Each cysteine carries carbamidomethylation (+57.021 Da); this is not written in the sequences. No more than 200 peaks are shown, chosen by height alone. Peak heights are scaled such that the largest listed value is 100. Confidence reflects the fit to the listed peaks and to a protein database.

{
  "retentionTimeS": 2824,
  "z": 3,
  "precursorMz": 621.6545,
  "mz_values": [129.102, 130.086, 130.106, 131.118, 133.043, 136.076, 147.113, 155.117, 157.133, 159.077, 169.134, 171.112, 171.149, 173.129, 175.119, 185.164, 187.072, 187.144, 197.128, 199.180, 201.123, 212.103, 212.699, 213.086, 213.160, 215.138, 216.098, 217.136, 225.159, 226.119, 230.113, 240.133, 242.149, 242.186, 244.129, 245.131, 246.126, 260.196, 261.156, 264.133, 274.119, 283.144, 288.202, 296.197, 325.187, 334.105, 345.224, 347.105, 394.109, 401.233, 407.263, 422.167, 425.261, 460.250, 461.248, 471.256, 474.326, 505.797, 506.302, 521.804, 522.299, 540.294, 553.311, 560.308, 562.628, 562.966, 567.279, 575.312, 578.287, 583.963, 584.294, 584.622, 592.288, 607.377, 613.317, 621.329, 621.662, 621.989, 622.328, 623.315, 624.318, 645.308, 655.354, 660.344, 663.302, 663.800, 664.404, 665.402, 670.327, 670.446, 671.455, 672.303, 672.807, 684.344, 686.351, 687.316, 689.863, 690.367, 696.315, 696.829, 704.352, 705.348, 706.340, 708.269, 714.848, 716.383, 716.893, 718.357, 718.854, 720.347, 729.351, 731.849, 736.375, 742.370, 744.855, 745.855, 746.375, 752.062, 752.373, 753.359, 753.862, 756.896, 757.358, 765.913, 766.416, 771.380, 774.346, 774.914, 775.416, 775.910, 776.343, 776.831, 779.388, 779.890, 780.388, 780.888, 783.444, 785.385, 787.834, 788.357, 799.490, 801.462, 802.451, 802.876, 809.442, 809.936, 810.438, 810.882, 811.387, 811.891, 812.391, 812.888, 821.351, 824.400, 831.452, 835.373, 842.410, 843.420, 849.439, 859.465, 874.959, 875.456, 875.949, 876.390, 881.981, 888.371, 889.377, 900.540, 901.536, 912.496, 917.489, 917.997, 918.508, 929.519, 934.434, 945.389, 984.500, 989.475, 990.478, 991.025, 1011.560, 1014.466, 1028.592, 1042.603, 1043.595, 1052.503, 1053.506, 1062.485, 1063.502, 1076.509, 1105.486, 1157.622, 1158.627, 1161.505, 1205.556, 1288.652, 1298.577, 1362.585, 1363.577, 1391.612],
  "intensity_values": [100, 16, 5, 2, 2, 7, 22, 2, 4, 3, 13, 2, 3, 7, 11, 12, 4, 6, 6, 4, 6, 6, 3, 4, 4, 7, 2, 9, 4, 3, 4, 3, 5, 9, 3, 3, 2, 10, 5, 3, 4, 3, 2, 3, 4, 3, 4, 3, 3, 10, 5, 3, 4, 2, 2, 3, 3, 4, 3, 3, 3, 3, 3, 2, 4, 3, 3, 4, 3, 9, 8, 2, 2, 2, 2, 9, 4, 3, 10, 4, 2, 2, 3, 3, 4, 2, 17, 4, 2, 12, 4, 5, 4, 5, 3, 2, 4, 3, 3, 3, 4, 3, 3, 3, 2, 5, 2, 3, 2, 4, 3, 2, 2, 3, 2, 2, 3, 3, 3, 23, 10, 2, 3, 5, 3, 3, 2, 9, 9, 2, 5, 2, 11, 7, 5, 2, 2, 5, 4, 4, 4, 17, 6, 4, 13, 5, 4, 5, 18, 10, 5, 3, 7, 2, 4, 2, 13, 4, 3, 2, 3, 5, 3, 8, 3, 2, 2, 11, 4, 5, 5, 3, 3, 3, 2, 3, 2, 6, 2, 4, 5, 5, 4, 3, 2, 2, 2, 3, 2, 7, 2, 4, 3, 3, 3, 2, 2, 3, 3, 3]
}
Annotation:
m/z 129.102: y1-H2O
m/z 147.113: y1
m/z 811.387: y14++
m/z 664.404: y6
m/z 801.462: y7
m/z 130.086: y1-NH3
m/z 779.388: y14-CH4SO++
m/z 811.891: y14++ iso1
m/z 401.233: y7++
m/z 260.196: y2
m/z 242.186: b2
m/z 583.963: y15+++
m/z 584.294: y15+++ iso1
m/z 779.890: y14-CH4SO++ iso1
m/z 821.351: b7
m/z 812.391: y14++ iso2
m/z 780.388: y14-CH4SO++ iso2
m/z 672.303: b12++
m/z 130.106: y1-H2O iso1
m/z 912.496: y8-NH3
m/z 407.263: y3
m/z 1157.622: y10
m/z 665.402: y6 iso1
m/z 663.302: b12-H2O++
m/z 672.807: b12++ iso1
m/z 225.159: b2-NH3
m/z 802.876: y14-NH3++
m/z 718.357: y12++
m/z 1042.603: y9
m/z 1062.485: b9
m/z 521.804: y9++
m/z 686.351: y12-CH4SO++
m/z 334.105: GEM(ox) internal
m/z 812.888: y14++ iso3
m/z 1158.627: y10 iso1
m/z 757.358: b7-CH4SO
m/z 394.109: M(ox)MD internal
m/z 929.519: y8
m/z 934.434: b8
m/z 607.377: y5
m/z 783.444: y7-H2O
m/z 584.622: y15+++ iso2
m/z 718.854: y12++ iso1
m/z 1288.652: y11
m/z 663.800: b12-H2O++ iso1
m/z 780.888: y14-CH4SO++ iso3
Candidates:
1) LKGEM(ox)MDLQHGSLFLK	tentative, 50%
2) LKGEMM(ox)DLQHGSLFLK	tentative, 45%
Source protein: L-lactate dehydrogenase A chain (Ldha, P06151)
Location: 58-73

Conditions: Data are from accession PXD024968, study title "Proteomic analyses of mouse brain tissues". organism=Mus musculus. The peptides come from proteins digested with trypsin. The mass spectrometer used was Q Exactive HF, with HCD as the fragmentation method.